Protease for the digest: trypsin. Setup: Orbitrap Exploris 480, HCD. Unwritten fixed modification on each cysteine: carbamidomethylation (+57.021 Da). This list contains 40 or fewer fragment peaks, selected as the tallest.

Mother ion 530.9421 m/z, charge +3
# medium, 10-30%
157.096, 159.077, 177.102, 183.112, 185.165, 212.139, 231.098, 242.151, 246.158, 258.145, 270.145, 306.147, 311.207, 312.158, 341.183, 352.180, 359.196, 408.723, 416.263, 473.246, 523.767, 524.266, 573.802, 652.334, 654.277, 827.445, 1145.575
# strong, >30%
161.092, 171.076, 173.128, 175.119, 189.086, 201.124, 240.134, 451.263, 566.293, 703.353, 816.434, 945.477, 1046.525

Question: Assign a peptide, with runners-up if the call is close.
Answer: STVGTVTEIHDYLR (0.99)

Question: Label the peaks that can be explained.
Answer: {"y8": 1046.525, "y5": 703.353, "internal-TV-CO": 173.128, "y6": 816.434, "y7": 945.477, "a2": 161.092, "b2": 189.086, "y1": 175.119, "y4": 566.293, "internal-TV": 201.124, "internal-TVG-H2O": 240.134, "y3": 451.263, "b2-H2O": 171.076, "y8 2+ 13C": 524.266, "y8 2+": 523.767, "b3-H2O": 270.145, "y11 2+": 652.334, "internal-TV-H2O": 183.112, "internal-TE": 231.098, "y6 2+": 408.723, "y5 2+": 352.180, "internal-GT": 159.077, "internal-VG": 157.096, "internal-TVG": 258.145, "y7 2+": 473.246}

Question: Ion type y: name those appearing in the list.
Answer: y1, y3, y4, y5, y6, y7, y8 and y11.

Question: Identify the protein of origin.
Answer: UvrABC system protein A (uvrA1, Q1LRM7), residues 96 to 109.

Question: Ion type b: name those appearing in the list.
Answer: b2.

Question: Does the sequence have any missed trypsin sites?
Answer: No missed sites.